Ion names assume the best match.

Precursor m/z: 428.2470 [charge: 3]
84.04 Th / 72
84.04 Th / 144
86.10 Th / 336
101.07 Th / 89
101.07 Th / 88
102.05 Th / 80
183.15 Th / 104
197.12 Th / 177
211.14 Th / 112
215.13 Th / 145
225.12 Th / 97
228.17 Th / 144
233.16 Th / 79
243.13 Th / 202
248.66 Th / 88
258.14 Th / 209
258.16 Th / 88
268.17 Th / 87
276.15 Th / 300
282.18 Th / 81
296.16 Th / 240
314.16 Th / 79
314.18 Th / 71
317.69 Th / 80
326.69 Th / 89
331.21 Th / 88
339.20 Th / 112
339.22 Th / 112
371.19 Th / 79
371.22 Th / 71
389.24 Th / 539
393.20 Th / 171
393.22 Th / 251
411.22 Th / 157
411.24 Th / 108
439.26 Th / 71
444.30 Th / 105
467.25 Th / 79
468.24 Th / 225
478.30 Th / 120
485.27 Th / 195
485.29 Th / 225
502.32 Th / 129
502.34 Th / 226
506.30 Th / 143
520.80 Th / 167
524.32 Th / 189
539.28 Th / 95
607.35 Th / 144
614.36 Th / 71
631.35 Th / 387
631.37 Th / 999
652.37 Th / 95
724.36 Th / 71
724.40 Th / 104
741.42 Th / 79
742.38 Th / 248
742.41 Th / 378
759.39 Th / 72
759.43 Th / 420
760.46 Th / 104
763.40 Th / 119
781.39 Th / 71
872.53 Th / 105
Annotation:
y2 +EK 276.15
y3 +I 389.24
y4 +L 502.32
y5 +E 631.37
y6 +Q 759.43
y7 +L 872.53
y8++ +P 485.29
y9++ +A 520.80
b2 +EL 243.13
b4 +AP 411.22
b6 +LQ 652.37
y2-H2O 258.14
y6-H2O 741.42
y6-NH3 742.41
y6-H2O++ 371.22
b2-H2O 225.12
b3-H2O 296.16
b4-H2O 393.22
b5-H2O 506.30
b7-H2O 763.40
a2 215.13
PL-CO internal 183.15
PL internal 211.14
LAP internal 282.18
LQE internal 371.19
ELIE internal 485.27
E-H2O immonium 84.04
L/I immonium 86.10
First choice: ELAPLQELIEK
Confidence in the match: 99%
PTMs: none | Elemental formula: C58H99N13O19 | Calculated monoisotopic mass: 1281.7180 Da | Precursor error: +0.9 ppm | Matched intensity: 59% | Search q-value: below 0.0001 | Neutral mass: 1281.719 Da

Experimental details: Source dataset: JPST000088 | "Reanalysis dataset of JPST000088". The sample derives from Homo sapiens. The proteins underwent trypsin digestion. Run on TripleTOF 5600.